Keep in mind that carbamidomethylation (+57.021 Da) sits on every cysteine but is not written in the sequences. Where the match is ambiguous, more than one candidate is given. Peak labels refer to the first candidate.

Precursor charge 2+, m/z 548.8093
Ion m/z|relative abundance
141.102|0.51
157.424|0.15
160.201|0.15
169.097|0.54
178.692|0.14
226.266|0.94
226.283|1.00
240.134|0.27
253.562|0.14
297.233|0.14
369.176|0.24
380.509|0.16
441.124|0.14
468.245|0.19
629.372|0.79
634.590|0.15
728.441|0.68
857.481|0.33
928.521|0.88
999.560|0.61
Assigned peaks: 141.10 a2, 169.10 b2, 240.13 b3, 369.18 b4, 468.25 b5, 629.37 y7, 728.44 y8, 857.48 y9, 928.52 y10, 999.56 y11
Best candidate: PAAEVAGVGVAR (confidence 0.90)
Calculated mass: 1095.6037 Da | Mass error: +0.4 ppm | Bond coverage: 5 of 11 | Protein: SAP domain-containing protein (CHLRE_15g635650v5, A0A0M5MUP5) | Species: Chlamydomonas reinhardtii | Residues whose order the peaks leave open: A6-R12

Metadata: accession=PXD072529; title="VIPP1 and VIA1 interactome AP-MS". Species listed for the study: Synechocystis sp. PCC 6803 and Chlamydomonas reinhardtii. Experimental condition: extract: co-immunoprecipitation eluate, in-gel trypsin digest. Digest: trypsin. Ions fragmented via HCD.